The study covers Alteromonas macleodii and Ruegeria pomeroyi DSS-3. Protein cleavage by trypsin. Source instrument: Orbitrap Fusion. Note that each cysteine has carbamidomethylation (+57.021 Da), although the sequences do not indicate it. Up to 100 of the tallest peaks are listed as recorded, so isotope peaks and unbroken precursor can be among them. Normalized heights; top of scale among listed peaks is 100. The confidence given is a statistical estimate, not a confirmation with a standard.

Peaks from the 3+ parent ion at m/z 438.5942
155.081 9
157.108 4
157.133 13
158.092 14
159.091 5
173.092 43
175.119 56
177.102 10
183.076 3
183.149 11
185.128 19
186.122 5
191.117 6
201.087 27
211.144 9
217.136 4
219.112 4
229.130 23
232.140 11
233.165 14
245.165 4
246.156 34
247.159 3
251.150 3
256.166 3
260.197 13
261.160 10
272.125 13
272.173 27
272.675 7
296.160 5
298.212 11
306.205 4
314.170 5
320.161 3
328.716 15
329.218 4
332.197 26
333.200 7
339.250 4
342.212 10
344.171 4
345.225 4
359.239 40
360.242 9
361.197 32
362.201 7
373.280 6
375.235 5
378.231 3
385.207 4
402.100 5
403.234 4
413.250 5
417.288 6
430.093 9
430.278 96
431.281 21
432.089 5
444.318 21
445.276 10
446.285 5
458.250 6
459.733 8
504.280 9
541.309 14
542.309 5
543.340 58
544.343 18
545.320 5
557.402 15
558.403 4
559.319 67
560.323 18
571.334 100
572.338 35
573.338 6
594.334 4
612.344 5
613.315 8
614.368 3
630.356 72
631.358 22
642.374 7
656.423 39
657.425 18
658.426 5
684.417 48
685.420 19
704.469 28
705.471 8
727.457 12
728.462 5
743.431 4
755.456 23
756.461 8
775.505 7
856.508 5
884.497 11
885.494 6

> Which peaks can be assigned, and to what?
175.119: y1 +R
246.156: y2 +A
359.239: y3 +L
430.278: y4 +A
559.319: y5 +E
630.356: y6 +A
361.197: b3 +GFR
458.250: b4 +P
571.334: b5 +L
684.417: b6 +I
755.456: b7 +A
378.231: b7++
884.497: b8 +E
157.108: y1-H2O
158.092: y1-NH3
229.130: y2-NH3
342.212: y3-NH3
413.250: y4-NH3
541.309: y5-H2O
612.344: y6-H2O
344.171: b3-NH3
177.102: a2
543.340: a5
656.423: a6
727.457: a7
157.133: int. IA-CO
173.092: int. AE-CO
183.076: int. AE-H2O
183.149: int. PL-CO
185.128: int. IA
201.087: int. AE
211.144: int. PL
256.166: int. ALA
272.125: int. AEA
296.160: int. IAE-H2O
298.212: int. LIA
314.170: int. IAE
385.207: int. IAEA
247.159: y2 iso1
360.242: y3 iso1
362.201: b3 iso1
431.281: y4 iso1
542.309: y5-H2O iso1
544.343: a5 iso1
560.323: y5 iso1
572.338: b5 iso1
573.338: b5 iso2
631.358: y6 iso1
657.425: a6 iso1
658.426: a6 iso2
685.420: b6 iso1
728.462: a7 iso1
756.461: b7 iso1
885.494: b8 iso1

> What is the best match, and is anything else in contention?
GFRPLIAEALAR (99%)